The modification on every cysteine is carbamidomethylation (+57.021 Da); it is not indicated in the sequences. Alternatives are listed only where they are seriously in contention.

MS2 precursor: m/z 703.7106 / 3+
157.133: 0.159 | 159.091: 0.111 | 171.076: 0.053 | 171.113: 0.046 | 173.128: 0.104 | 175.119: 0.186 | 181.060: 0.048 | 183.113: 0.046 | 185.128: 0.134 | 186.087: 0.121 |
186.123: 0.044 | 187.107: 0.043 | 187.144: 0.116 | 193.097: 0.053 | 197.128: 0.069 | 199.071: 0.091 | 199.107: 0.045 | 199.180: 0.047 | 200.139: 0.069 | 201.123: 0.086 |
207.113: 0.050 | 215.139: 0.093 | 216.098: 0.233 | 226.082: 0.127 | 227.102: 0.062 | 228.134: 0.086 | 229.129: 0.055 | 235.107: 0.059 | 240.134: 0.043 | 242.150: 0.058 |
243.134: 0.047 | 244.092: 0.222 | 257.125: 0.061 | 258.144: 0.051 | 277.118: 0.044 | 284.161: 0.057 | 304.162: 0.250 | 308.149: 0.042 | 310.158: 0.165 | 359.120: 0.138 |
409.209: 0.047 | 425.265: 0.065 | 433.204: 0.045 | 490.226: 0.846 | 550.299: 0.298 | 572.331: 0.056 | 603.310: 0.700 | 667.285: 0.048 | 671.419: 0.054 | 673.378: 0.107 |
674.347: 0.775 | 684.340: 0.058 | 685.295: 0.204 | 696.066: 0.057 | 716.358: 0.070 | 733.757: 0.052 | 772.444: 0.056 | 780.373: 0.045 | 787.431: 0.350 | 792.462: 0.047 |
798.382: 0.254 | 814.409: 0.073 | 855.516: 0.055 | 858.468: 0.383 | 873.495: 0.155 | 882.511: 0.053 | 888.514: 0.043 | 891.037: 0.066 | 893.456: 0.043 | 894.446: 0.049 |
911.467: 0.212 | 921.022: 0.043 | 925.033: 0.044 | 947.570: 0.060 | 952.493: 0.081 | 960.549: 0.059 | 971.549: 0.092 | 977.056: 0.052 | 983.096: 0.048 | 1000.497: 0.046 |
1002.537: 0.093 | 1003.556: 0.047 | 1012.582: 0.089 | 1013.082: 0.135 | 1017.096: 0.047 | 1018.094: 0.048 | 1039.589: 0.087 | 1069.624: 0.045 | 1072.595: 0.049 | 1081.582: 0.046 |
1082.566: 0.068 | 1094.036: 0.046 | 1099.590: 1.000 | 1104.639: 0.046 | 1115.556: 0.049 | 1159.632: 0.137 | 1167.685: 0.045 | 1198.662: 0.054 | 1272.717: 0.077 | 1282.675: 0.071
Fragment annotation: y1 = 175.119; y4 = 572.331; y5 = 673.378; y6 = 772.444; y7 = 873.495; y8 = 1002.537; y9 = 1099.590; y9 2+ = 550.299; y10 = 1198.662; b2 = 201.123; b4 = 684.340; b5 = 798.382; b6 = 911.467; y9-H2O = 1081.582; y9-NH3 = 1082.566; b2-H2O = 183.113; b5-H2O = 780.373; b6-H2O = 893.456; b6-NH3 = 894.446; a2 = 173.128
First choice: VTEK(+226.08)NIVPETVTHLFR
Match confidence: strong, 85%
Could also be: n/a
Mods: biotinylation on K4; Chemical formula: C95H153N25O27S; Theoretical neutral mass: 2108.1088 Da; Matched intensity: 26%; Bond coverage: 11 of 15; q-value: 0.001; Protein: Proteasome subunit alpha type-6 (Prosalpha1, Q9XZJ4); Position in protein: 56-71; Observed mass: 2108.110 Da

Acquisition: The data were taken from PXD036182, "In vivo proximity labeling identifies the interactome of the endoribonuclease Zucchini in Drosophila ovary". Organism of origin: Drosophila melanogaster. TurboID proximity labeling in Drosophila ovaries was used to map the proximal proteome of the piRNA biogenesis endoribonuclease Zucchini (Zuc). Biotinylated peptides from ovaries expressing Zuc-TurboID were compared with a control TurboID construct, here a nuclear export signal (NES) TurboID. Experimental condition: material: ovary; genotype: transgenic Zucchini-TurboID; treatment: bait: Zucchini-TurboID; extract: streptavidin-enriched biotinylated peptides. For digestion, trypsin was used. Fragment spectra were generated by HCD and measured on Orbitrap Eclipse.